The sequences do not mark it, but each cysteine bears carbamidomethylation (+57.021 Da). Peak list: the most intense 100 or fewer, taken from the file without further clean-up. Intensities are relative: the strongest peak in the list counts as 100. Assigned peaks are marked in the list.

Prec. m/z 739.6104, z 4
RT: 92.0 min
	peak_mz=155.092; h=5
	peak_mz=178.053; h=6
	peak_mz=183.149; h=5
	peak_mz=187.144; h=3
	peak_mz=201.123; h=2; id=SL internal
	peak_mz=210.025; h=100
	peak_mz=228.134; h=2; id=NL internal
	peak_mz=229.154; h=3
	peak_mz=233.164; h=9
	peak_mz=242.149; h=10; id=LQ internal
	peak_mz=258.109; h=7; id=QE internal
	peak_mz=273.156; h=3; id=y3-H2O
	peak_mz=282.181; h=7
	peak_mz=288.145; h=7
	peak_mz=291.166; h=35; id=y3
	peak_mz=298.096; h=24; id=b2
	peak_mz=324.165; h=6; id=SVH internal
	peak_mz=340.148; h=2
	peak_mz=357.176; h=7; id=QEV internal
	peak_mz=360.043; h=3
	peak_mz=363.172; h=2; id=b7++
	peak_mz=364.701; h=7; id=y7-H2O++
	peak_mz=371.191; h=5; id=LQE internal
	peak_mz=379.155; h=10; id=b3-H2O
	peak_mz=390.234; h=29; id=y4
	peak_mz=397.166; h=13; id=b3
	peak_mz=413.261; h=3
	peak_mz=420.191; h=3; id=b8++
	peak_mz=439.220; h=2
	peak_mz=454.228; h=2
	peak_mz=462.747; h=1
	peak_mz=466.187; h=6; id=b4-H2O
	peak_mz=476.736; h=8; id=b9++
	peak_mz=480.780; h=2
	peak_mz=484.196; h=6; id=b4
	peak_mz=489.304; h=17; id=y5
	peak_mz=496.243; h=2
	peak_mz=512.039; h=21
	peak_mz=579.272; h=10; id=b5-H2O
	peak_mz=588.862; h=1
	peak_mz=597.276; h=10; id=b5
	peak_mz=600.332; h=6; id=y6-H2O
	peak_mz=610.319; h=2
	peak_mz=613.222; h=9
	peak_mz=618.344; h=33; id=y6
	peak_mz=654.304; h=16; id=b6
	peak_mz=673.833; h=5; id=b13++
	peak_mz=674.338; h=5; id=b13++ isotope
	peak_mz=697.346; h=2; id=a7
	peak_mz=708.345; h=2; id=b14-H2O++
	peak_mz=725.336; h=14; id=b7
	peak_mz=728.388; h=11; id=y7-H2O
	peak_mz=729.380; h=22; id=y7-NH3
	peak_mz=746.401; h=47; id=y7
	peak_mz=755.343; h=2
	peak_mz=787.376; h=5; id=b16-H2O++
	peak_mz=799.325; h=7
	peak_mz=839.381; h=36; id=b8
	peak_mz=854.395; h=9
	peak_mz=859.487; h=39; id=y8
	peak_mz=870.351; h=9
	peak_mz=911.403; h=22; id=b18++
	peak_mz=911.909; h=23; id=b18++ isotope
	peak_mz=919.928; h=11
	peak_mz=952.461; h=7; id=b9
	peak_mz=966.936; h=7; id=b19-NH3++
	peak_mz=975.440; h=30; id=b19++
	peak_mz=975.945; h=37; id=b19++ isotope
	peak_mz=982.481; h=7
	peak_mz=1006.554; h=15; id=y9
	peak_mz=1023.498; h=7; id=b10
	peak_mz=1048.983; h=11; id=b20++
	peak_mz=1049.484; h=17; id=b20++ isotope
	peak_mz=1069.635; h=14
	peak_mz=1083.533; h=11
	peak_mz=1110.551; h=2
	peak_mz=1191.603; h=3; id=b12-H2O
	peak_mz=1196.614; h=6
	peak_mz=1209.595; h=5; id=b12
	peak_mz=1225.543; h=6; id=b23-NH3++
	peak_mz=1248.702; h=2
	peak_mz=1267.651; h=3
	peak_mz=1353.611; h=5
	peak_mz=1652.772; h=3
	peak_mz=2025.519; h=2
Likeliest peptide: HCVSLGANLASVHSSADDQFLQEVVGSK
Assignment confidence: very strong, 99%
Modified residues: only the fixed ones; Formula: C125H199N37O44S; Calculated monoisotopic mass: 2954.4192 Da; Precursor mass error: -2.3 ppm; Share of listed intensity explained: 69%; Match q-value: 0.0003; Measured neutral mass: 2954.412 Da; Order not shown by the fragments: H1-C2, S11-V12, S14-D18, G26-K28
Likely co-fragmented peptide: LPAITSTLNSFADK, charge 2, m/z 739.40; its peaks: 282.181 b3; 982.481 y9; 1083.533 y10; 1196.614 y11; 1267.651 y12

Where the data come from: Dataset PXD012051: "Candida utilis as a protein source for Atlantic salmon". Organism(s): Salmo salar. Conditions of this sample: material: blood plasma. Proteins were proteolysed with trypsin. Note that the instrument was Q Exactive.